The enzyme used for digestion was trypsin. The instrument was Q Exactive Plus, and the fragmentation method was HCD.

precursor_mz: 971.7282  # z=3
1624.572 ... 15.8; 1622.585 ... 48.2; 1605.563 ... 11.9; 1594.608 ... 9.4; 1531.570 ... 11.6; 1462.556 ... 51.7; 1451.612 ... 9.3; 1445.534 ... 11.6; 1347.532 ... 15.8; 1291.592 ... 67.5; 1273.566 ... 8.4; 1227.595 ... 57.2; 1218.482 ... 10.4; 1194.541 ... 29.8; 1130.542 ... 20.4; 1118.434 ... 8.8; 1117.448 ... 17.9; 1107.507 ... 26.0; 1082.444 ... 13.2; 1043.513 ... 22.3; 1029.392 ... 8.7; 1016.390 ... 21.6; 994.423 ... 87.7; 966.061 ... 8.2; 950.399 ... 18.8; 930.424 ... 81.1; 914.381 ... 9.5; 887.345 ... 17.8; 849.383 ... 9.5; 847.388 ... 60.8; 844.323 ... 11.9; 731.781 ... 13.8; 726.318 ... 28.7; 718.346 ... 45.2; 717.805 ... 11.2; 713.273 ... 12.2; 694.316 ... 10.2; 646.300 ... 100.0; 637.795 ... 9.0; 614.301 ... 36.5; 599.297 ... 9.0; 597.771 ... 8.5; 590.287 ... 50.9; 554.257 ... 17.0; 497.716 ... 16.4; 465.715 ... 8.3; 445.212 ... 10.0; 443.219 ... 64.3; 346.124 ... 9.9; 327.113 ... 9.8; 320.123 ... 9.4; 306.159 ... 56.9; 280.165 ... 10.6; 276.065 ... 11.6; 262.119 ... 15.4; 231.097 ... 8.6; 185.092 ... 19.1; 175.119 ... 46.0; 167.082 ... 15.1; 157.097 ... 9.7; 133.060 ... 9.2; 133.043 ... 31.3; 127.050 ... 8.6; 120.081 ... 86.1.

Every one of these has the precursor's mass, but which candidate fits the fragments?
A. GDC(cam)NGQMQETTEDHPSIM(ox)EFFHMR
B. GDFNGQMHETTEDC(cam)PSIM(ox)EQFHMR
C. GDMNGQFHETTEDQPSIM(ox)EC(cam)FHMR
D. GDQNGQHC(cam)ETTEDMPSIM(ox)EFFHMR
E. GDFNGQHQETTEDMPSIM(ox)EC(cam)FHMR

Choice B (GDFNGQMHETTEDC(cam)PSIM(ox)EQFHMR).

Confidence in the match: 99%
Ion assignments:
120.08,imm. F
133.04,imm. C(cam)
157.10,internal PS-CO
167.08,internal PS-H2O
175.12,y1
185.09,internal PS
231.10,internal ET
262.12,internal FN
276.07,internal DC(cam)
306.16,y2
320.12,b3
346.12,internal TED
443.22,y3
445.21,internal PSIM(ox)
465.72,y7-CH4SO++
497.72,y7++
554.26,y8++
590.29,y4
597.77,y9++
614.30,y10-CH4SO++
646.30,y10++
694.32,y11-CH4SO++
717.81,y11-NH3++
718.35,y5
726.32,y11++
731.78,b13++
847.39,y6
887.35,b8
914.38,y22+++
930.42,y7-CH4SO
950.40,prec-CH4SO+++
966.06,prec-NH3+++
994.42,y7
1016.39,b9
1043.51,y8-CH4SO
1082.44,y17++
1107.51,y8
1130.54,y9-CH4SO
1194.54,y9
1218.48,b11
1227.60,y10-CH4SO
1291.59,y10
1347.53,b12
1445.53,b13-NH3
1451.61,y11
1462.56,b13
1605.56,b14-NH3
1622.59,b14